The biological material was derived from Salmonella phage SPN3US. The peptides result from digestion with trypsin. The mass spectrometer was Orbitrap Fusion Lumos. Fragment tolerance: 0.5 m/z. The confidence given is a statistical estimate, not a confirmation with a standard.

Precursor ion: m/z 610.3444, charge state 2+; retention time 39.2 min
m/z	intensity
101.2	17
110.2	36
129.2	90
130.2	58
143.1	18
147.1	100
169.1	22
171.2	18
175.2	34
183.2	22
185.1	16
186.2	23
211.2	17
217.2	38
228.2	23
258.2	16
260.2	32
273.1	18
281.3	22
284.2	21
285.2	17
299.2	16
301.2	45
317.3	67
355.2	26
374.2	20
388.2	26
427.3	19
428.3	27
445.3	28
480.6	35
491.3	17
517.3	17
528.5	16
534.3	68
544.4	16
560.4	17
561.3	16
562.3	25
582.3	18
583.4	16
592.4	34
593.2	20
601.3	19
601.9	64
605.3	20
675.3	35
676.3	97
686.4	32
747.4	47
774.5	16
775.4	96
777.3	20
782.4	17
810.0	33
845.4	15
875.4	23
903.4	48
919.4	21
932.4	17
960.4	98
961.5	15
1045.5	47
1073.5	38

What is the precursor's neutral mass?
The m/z less the proton mass (1.00728), all multiplied by 2, is 1218.674 Da.

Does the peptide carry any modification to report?
Nope.

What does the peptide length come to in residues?
Number of residues: 11.

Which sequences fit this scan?
RVYDAAVQGLK [99%]

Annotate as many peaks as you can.
147.1 -> y1; 960.4 -> b9; 676.3 -> b6; 775.4 -> b7; 129.2 -> a1 or y1-H2O; 534.3 -> b4; 317.3 -> y3; 903.4 -> b8; 1073.5 -> b10; 260.2 -> y2; 686.4 -> y7; 445.3 -> y4; 428.3 -> y4-NH3; 388.2 -> b7²⁺; 875.4 -> a8; 228.2 -> a2; 605.3 -> b5; 427.3 -> y4-H2O; 601.3 -> p-H2O²⁺; 299.2 -> y3-H2O; 544.4 -> y5; 961.5 -> b9 13C